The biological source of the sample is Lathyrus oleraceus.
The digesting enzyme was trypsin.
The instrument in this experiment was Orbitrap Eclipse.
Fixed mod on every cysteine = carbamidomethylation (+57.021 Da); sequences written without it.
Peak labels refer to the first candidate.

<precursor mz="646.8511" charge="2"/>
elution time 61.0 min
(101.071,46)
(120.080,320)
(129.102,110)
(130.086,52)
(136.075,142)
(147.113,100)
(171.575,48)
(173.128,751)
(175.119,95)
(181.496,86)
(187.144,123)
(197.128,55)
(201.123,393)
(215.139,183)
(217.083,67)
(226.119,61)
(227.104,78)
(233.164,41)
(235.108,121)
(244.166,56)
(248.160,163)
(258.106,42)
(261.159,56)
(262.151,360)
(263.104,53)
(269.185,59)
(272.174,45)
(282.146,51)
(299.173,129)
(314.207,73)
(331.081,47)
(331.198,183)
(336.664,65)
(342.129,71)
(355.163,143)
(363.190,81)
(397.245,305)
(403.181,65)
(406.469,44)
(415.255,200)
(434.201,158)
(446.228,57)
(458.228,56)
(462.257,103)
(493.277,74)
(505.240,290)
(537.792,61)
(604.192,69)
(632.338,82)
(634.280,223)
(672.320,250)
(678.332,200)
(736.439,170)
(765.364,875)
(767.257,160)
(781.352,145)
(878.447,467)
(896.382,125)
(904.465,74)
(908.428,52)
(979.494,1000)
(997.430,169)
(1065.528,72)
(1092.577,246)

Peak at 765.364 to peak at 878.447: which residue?
Difference 113.083, in line with leucine or isoleucine (L/I) (residue mass 113.084).

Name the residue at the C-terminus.
Lysine (K).

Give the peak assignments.
mz,ion
979.494,y9
765.364,y7
173.128,a2
878.447,y8
201.123,b2
397.245,b4-H2O
1092.577,y10
678.332,y6
415.255,b4
215.139,int. IT
248.160,y2
187.144,int. IT-CO
129.102,y1-H2O
462.257,y4
147.113,y1
363.190,y3
314.207,b3
217.083,int. SE
403.181,int. SSEV
537.792,y10-H2O²⁺
197.128,int. IT-H2O
130.086,y1-NH3

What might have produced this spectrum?
- SLITISSEVDTK - 0.99